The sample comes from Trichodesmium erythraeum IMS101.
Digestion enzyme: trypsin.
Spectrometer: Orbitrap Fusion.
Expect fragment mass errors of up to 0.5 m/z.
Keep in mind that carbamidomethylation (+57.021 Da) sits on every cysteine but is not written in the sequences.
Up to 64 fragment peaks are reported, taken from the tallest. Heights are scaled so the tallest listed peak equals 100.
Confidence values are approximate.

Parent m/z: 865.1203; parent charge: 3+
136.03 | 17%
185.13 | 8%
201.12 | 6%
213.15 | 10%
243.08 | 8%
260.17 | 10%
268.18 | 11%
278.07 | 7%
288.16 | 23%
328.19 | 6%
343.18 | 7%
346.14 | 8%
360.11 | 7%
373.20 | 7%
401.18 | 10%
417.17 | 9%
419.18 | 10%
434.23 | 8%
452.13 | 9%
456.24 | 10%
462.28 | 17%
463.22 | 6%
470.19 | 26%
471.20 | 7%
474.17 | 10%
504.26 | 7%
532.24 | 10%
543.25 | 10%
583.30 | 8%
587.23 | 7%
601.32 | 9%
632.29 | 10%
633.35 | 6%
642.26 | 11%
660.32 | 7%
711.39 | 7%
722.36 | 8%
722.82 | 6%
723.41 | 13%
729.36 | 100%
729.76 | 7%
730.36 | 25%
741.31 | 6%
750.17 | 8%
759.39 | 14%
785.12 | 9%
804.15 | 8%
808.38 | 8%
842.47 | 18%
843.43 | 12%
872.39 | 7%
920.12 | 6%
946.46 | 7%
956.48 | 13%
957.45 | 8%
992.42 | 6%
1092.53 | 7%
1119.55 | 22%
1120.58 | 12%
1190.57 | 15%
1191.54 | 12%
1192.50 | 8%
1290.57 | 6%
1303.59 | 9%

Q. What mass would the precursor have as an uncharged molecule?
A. The m/z less the proton mass (1.00728), all multiplied by 3, is 2592.339 Da.

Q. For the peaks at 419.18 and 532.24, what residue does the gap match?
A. They sit 113.06 apart, and that matches leucine or isoleucine (L/I) (residue mass 113.08).

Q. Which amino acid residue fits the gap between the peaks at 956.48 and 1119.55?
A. Gap: 163.07 | Match: tyrosine (Y) | Residue mass: 163.06

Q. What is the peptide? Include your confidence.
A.
1. GVMMLPM(ox)TAGSVVLAYNLPGISDLK	very strong, 98%

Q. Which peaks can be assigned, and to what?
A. 729.36 -> y7, 288.16 -> b3, 1119.55 -> y10, 842.47 -> y8, 462.28 -> y4, 136.03 -> immonium Y, 1190.57 -> y11, 956.48 -> y9, 843.43 -> y8 iso1, 1120.58 -> y10 iso1, 419.18 -> b4, 532.24 -> b5, 401.18 -> b4-H2O, 632.29 -> y6, 260.17 -> y2, 601.32 -> a6, 1303.59 -> y12, 243.08 -> y2-NH3, 957.45 -> y9 iso1, 1092.53 -> b11, 504.26 -> a5, 711.39 -> y7-H2O, 587.23 -> b12-H2O 2+, 1290.57 -> b13, 463.22 -> y4 iso1

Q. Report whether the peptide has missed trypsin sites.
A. No site was missed.

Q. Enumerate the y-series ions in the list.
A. y2, y4, y6, y7, y8, y9, y10, y11 and y12.